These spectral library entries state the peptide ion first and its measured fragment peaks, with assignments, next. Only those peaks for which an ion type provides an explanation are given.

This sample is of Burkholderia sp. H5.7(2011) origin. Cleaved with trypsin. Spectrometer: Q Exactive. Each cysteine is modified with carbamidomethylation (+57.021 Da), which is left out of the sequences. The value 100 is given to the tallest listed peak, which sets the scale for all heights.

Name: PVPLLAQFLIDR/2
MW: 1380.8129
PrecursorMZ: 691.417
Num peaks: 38
101.071 3 immonium Q
120.081 8 immonium F
157.134 1 int(LA-28)
169.134 100 a2
175.119 28 y1
183.149 73 int(PL-28)
185.129 4 int(LA)
197.129 37 b2
199.181 4 int(LL-28)
200.102 1 int(AQ)
211.144 79 int(PL)
227.176 1 int(LL)
290.146 7 y2
294.182 4 b3
313.187 2 int(LAQ)
324.229 28 int(PLL)
347.173 2 int(AQF)
386.203 1 y3-17
395.265 10 int(PLLA)
403.229 9 y3
407.266 5 b4
460.257 2 int(LAQF)
516.315 12 y4
523.326 7 int(PLLAQ)
584.842 2 y10-17^2
593.354 38 y10^2
642.894 1 y11^2
663.384 25 y5
670.394 4 int(PLLAQF)
773.438 1 y6-18
774.417 7 y6-17
791.444 33 y6
862.479 72 y7
958.533 2 y8-17
975.564 79 y8
1088.647 20 y9
1168.675 1 y10-17
1185.701 99 y10
Reliability: almost certain, 99%

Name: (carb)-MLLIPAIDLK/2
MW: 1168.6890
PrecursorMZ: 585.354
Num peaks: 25
84.082 2 immonium K-17
86.097 39 immonium L/I
104.054 16 immonium M
129.103 8 y1-18
147.059 23 a1
147.113 3 y1
169.098 10 int(PA)
175.054 83 b1
199.181 8 int(LL-28)
227.176 11 int(LL)
260.196 11 y2
282.181 9 int(IPA)
288.138 98 b2
373.225 3 a3
375.225 12 y3
397.208 34 int(PAID)
401.221 35 b3
488.309 9 y4
510.297 15 int(PAIDL)
559.343 3 y5
638.389 2 y6-18
656.399 100 y6
769.483 26 y7
882.570 13 y8
995.647 3 y9
Reliability: highly likely, 90%